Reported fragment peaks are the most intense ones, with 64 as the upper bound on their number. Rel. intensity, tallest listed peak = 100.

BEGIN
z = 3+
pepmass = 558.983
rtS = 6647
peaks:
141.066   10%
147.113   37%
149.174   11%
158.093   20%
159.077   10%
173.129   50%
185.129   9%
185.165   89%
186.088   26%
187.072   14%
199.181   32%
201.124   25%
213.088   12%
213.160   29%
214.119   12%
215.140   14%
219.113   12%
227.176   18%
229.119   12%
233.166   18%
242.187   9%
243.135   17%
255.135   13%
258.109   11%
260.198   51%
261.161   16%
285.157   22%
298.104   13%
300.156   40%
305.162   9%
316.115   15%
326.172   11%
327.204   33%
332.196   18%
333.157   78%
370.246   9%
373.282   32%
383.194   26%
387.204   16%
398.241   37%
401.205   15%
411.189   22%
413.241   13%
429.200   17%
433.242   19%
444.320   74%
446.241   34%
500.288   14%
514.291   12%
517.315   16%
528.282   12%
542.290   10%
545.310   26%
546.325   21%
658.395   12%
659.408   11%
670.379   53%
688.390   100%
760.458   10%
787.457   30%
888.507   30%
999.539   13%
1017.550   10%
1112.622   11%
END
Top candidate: LVNAFLETVEDALLK [0.99]
Mods: none | Intensity explained: 83%
Fragment ions: 147.113 = y1, 158.093 = int NA-CO, 159.077 = int DA-CO, 173.129 = int TV-CO, 185.129 = int AL, 185.165 = a2, 186.088 = int NA, 187.072 = int DA, 199.181 = int LL-CO, 201.124 = int TV, 213.160 = b2, 214.119 = int VN, 215.140 = int LE-CO, 219.113 = int AF, 227.176 = int LL, 229.119 = int VE, 233.166 = int FL-CO, 242.187 = y2-H2O, 243.135 = int LE, 260.198 = y2, 261.161 = int FL, 285.157 = int VNA, 298.104 = int EDA-H2O, 300.156 = int DAL, 316.115 = int EDA, 327.204 = b3, 332.196 = int AFL, 333.157 = int NAF, 370.246 = a4, 373.282 = y3, 398.241 = b4, 413.241 = int DALL, 429.200 = int EDAL, 444.320 = y4, 446.241 = int NAFL, 517.315 = a5, 528.282 = b5-NH3, 545.310 = b5, 658.395 = b6, 670.379 = y6-H2O, 688.390 = y6, 787.457 = y7, 888.507 = y8, 999.539 = y9-H2O, 1017.550 = y9, 1112.622 = y10-H2O

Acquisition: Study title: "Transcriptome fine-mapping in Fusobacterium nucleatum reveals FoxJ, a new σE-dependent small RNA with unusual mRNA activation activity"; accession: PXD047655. Sample origin: Fusobacterium nucleatum subsp. nucleatum ATCC 23726. Experimental condition: strain: ATCC 23726; material: cells; genome: NZ_CP028109.1. Proteins were cut into peptides with trypsin. Mass spectrometer Orbitrap Fusion, fragmentation HCD.